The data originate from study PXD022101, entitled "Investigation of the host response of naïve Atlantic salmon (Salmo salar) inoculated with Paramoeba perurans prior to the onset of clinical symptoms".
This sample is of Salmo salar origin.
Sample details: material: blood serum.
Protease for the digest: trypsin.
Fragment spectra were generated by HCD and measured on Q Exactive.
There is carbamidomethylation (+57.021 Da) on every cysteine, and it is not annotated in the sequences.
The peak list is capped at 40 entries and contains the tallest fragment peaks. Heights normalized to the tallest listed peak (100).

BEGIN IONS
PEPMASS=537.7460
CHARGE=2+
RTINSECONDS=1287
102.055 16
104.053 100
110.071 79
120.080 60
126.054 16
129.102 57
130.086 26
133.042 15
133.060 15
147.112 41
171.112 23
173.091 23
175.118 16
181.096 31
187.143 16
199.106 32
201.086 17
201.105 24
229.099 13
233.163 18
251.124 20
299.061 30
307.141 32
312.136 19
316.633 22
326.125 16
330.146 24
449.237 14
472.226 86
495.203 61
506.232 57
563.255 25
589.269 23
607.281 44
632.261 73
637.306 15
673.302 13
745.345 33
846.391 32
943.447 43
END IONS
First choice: MPTIHGMCK
Probability correct: 99%
PTMs: only the fixed ones
Elemental formula: C44H75N13O12S3
Calculated monoisotopic mass: 1073.4820 Da
Precursor mass error: -4.3 ppm
Matched intensity: 68%
Cleavages seen: 8 of 8
Interpreted peaks: 104.05 is imm(M), 110.07 is imm(H), 129.10 is y1-H2O, 130.09 is y1-NH3, 133.04 is imm(C(cam)), 147.11 is y1, 171.11 is internal PT-CO, 181.10 is internal PT-H2O, 199.11 is internal PT, 201.11 is a2, 229.10 is b2, 307.14 is y2, 312.14 is b3-H2O, 316.63 is y5++, 326.13 is internal HGM, 330.15 is b3, 472.23 is y8++, 495.20 is y4, 632.26 is y5, 637.31 is b6, 745.35 is y6, 846.39 is y7, 943.45 is y8